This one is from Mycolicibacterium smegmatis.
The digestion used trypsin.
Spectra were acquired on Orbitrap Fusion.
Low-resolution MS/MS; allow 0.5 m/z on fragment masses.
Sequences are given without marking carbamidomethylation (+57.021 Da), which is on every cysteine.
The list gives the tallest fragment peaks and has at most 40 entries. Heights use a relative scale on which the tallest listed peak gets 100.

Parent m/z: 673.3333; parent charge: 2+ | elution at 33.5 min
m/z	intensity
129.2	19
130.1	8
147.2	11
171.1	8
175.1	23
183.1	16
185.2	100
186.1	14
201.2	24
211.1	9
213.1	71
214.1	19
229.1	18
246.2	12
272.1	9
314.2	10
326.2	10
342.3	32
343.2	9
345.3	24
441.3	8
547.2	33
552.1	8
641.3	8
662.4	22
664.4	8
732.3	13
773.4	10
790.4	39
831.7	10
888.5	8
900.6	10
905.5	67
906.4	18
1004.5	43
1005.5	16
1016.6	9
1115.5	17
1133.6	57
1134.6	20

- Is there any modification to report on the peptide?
  Modifications to report: none.

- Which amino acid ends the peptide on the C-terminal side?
  Arginine [R].

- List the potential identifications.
  LVEVDQDSDVAR (confidence 99%)

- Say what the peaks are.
  175.1 [y1], 185.2 [a2], 213.1 [b2], 229.1 [y2-NH3], 246.2 [y2], 314.2 [a3], 342.3 [b3], 345.3 [y3], 441.3 [b4], 547.2 [y5], 662.4 [y6], 664.4 [precursor-H2O++], 773.4 [y7-NH3], 790.4 [y7], 888.5 [y8-NH3], 905.5 [y8], 906.4 [y8 13C], 1004.5 [y9], 1005.5 [y9 13C], 1115.5 [y10-H2O], 1133.6 [y10], 1134.6 [y10 13C]

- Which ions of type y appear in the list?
  y1, y2, y3, y5, y6, y7, y8, y9 and y10.

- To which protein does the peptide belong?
  Transcriptional regulatory protein PadR (MSMEG_0469, A0QPP3), residues 144 to 155.

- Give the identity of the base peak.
  It is a2 at m/z 185.2: the first 2 residues (LV), charge 1+, minus CO.